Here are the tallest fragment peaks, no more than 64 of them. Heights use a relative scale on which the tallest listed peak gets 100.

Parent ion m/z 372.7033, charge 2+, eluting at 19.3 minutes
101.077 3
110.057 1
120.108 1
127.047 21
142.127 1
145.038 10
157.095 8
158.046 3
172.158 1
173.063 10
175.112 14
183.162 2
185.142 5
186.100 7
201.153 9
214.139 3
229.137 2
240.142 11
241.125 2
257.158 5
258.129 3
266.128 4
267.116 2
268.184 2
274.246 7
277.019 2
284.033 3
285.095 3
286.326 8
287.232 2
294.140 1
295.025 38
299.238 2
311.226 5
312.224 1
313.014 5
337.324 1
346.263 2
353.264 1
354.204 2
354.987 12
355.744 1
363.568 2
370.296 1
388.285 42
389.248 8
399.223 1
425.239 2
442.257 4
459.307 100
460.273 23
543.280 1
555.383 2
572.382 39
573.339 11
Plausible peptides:
  GDLANVR	60%
Explained peaks:
257.158  y2-NH3

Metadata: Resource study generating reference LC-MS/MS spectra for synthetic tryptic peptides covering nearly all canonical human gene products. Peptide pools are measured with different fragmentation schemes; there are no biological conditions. Experimental condition: run type: standard. For these spectra the fragmentation method was HCD. Sample: chemically synthesised peptides.